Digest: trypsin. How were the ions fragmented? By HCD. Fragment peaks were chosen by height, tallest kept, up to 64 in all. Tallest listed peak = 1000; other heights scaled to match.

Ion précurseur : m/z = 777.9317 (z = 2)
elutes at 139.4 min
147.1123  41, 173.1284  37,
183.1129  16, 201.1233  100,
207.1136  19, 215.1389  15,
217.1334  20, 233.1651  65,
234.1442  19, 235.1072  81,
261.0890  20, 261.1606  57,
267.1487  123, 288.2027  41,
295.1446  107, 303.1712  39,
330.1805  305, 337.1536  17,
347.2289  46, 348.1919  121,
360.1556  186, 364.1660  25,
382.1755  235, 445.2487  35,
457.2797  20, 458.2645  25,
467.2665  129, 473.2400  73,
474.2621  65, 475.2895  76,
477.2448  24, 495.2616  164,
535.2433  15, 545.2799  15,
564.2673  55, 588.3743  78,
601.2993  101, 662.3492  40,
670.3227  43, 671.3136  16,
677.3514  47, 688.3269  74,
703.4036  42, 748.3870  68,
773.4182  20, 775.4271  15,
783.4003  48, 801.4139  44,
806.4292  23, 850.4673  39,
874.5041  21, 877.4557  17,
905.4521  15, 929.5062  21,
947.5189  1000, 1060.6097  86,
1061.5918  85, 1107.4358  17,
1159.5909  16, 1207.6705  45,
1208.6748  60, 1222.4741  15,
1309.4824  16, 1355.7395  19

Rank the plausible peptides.
- ISFFIPFDIQSLK (prob. 99%)

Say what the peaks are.
147.1123 = y1+ | 347.2289 = y3+ | 475.2895 = y4+ | 588.3743 = y5+ | 703.4036 = y6+ | 850.4673 = y7+ | 947.5189 = y8+ | 474.2621 = y8++ | 1060.6097 = y9+ | 1207.6705 = y10+ | 201.1233 = b2+ | 348.1919 = b3+ | 495.2616 = b4+ | 457.2797 = y4-H2O+ | 458.2645 = y4-NH3+ | 929.5062 = y8-H2O+ | 183.1129 = b2-H2O+ | 330.1805 = b3-H2O+ | 477.2448 = b4-H2O+ | 173.1284 = a2+ | 467.2665 = a4+ | 207.1136 = int. SF-CO | 233.1651 = int. FI-CO | 235.1072 = int. SF | 261.1606 = int. FI | 267.1487 = int. FF-CO | 295.1446 = int. FF | 360.1556 = int. PFD | 364.1660 = int. SFF-H2O | 382.1755 = int. SFF | 473.2400 = int. IPFD | 601.2993 = int. PFDIQ | 688.3269 = int. PFDIQS | 1208.6748 = y10+ iso1